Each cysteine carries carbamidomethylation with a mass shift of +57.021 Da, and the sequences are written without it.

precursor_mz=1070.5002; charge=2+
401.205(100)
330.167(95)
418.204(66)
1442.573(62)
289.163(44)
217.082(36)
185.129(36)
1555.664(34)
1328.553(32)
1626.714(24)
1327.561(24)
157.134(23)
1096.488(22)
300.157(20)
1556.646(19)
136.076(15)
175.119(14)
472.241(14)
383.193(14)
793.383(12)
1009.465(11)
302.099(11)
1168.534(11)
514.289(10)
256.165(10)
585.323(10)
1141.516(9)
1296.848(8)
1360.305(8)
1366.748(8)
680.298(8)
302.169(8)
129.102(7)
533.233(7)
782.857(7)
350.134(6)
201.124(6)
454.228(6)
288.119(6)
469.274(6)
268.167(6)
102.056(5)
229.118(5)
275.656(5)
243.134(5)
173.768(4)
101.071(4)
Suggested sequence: TDIAIALDCASSELFDEGGR
Posterior probability: 99%
Modifications: only the fixed ones; Molecular formula: C89H142N24O35S; Precursor mass error: +3.2 ppm; Observed mass: 2138.986 Da; Stretches of unproven order: T1-D2, C9-A10, S12-E13
Peak labels: 401.205 is b4, 330.167 is b3, 418.204 is y4, 1442.573 is y13, 289.163 is y3, 217.082 is b2, 185.129 is IA internal, 1555.664 is y14, 1328.553 is y12 iso1, 1626.714 is y15, 1327.561 is y12, 157.134 is IA-CO internal, 1096.488 is y10, 300.157 is DIA internal, 175.119 is y1, 383.193 is b4-H2O, 793.383 is y7, 1009.465 is y9, 302.099 is DEG internal, 514.289 is b5, 256.165 is AIA internal, 585.323 is b6, 680.298 is y6, 302.169 is a3, 533.233 is y5, 201.124 is DI-CO internal, 102.056 is immonium E, 229.118 is DI internal, 243.134 is EL internal

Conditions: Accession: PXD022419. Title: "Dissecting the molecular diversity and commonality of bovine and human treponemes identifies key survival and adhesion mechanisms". Recorded for this sample: material: cell pellet. Proteolysis: trypsin. MS instrument: Q Exactive.